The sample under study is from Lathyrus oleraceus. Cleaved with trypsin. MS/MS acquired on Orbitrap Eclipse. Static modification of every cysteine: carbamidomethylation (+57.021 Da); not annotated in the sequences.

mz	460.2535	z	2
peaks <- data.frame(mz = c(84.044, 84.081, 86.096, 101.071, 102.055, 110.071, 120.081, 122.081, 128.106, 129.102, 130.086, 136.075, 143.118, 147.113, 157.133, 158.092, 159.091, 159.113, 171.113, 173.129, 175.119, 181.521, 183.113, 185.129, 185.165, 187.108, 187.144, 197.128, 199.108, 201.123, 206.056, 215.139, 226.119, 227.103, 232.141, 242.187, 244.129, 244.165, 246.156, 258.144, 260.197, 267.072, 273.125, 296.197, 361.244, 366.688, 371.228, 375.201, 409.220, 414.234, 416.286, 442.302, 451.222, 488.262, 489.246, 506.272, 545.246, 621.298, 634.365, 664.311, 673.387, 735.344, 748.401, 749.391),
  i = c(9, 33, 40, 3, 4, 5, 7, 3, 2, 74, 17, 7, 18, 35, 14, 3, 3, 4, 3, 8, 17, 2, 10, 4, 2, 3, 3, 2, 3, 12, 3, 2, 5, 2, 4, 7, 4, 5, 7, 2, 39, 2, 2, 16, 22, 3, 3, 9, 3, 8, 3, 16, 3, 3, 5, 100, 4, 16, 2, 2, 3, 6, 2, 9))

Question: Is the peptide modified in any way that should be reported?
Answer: Negative.

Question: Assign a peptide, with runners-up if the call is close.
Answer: GLKDPSFR (high)

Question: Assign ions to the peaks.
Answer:
  84.081 imm(K-NH3)
  86.096 imm(L/I)
  120.081 imm(F)
  143.118 a_2
  158.092 y_1-NH3
  171.113 b_2
  175.119 y_1
  199.108 b_4-NH3++
  366.688 y_6-NH3++
  375.201 y_6++
  409.220 y_3
  414.234 b_4
  488.262 y_4-H2O
  489.246 y_4-NH3
  506.272 y_4
  621.298 y_5
  749.391 y_6

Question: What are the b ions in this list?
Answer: b2 and b4.

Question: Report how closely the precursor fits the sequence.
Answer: Calc. m/z 460.2534, error +0.1 ppm.

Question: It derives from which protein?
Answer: Protein root UVB sensitive 5 (KIW84_034206, A0A9D4Y0P6, Pisum sativum), residues 270 to 277.